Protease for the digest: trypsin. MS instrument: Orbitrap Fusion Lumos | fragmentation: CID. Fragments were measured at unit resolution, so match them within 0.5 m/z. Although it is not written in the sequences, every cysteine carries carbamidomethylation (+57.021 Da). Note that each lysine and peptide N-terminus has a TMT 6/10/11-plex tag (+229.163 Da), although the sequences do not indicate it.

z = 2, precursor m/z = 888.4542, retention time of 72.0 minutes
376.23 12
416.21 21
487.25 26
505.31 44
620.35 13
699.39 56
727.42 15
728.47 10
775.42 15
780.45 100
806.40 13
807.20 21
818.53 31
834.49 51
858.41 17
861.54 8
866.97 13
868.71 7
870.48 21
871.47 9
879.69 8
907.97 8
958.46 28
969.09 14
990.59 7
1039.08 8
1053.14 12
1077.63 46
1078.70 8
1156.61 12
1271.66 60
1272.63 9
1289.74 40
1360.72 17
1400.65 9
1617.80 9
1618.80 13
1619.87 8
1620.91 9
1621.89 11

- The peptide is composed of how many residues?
  Its length is 13 residues.

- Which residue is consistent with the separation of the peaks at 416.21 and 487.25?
  The separation is 71.04, consistent with alanine (A) at residue mass 71.04.

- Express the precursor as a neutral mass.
  Subtract 1.00728 from the m/z and multiply the result by 2: 1774.894 Da.

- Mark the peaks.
  y1+ at 376.23, y2+ at 505.31, y3+ at 620.35, y5+ at 818.53, y7+ at 990.59, y8+ at 1077.63, y10+ at 1289.74, y11+ at 1360.72, b2+ at 416.21, b3+ at 487.25, b5+ at 699.39, b8+ at 958.46, b10+ at 1156.61, b11+ at 1271.66, b12+ at 1400.65, prec-H2O++ at 879.69, y8+ isotope at 1078.70

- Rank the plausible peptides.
  GEAPDSGDVVDEK
Confidence in the match: 99%